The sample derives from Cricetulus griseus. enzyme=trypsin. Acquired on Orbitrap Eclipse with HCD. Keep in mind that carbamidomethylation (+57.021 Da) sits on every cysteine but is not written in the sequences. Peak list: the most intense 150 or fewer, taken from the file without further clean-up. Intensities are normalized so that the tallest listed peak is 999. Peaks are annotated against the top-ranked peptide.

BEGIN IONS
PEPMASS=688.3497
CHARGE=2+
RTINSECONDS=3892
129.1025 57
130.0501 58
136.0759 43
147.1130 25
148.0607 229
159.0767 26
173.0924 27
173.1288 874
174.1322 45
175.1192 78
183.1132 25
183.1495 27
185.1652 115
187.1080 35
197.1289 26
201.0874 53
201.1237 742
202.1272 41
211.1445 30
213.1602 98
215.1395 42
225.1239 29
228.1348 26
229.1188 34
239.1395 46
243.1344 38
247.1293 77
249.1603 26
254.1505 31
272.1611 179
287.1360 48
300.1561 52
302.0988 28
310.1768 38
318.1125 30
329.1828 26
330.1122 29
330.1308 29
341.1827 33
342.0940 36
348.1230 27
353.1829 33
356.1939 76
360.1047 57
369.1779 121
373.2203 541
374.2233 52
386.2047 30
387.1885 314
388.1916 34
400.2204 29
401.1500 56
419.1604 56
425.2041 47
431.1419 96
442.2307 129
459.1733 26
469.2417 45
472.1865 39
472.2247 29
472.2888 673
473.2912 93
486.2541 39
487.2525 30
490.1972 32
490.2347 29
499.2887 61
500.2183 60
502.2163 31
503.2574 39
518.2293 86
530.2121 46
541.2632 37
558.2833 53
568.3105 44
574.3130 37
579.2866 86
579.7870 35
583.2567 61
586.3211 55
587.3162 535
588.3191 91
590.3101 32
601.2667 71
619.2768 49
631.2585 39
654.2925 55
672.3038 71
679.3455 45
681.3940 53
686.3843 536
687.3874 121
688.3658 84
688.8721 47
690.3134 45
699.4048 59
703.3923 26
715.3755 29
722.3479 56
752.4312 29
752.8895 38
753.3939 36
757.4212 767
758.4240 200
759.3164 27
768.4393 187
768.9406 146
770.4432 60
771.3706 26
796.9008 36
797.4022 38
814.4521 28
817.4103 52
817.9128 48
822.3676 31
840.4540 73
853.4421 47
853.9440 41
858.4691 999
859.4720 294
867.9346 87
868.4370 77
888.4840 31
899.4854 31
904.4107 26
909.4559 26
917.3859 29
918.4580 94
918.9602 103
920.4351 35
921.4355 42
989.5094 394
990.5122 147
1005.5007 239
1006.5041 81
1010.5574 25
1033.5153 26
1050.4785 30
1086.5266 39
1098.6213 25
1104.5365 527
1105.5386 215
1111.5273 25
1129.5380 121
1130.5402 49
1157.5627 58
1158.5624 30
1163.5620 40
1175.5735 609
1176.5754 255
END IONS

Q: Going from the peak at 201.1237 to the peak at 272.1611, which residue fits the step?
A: Difference 71.0374, in line with alanine (A) (residue mass 71.0371).

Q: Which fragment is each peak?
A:
internal TA	173.0924
a2	173.1288
a2 isotope	174.1322
y1	175.1192
b2-H2O	183.1132
internal VP	197.1289
b2	201.1237
b2 isotope	202.1272
b3-H2O	254.1505
b3	272.1611
internal LAD	300.1561
internal ADM	318.1125
internal DMT-H2O	330.1122
internal DMT	348.1230
y3-NH3	356.1939
b4-H2O	369.1779
y3	373.2203
y3 isotope	374.2233
b4	387.1885
b4 isotope	388.1916
internal ADMT	419.1604
y4	472.2888
y4 isotope	473.2912
y9-H2O++	486.2541
a5	490.2347
b5-H2O	500.2183
b5	518.2293
y11-H2O++	579.2866
y11-H2O++ isotope	579.7870
y5	587.3162
y5 isotope	588.3191
b6-H2O	601.2667
b6	619.2768
b7-H2O	672.3038
p-H2O++	679.3455
y6	686.3843
y6 isotope	687.3874
b7	690.3134
y7	757.4212
y7 isotope	758.4240
b8-H2O	771.3706
y8-H2O	840.4540
y8	858.4691
y8 isotope	859.4720
b9	904.4107
y9	989.5094
y9 isotope	990.5122
y10-H2O	1086.5266
y10	1104.5365
y10 isotope	1105.5386
y11-H2O	1157.5627
y11-H2O isotope	1158.5624
y11	1175.5735
y11 isotope	1176.5754

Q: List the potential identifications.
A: SLADMTAVDVPTR
Certainty: 99%
Other contenders: nothing close
Apparently also in the isolation window: IVSAQSLAEDDVE (2+), giving y1 148.0607, b2 213.1602, y2 247.1293, b5 499.2887, b6 586.3211, b7 699.4048, b8 770.4432, b9 899.4854, b11 1129.5380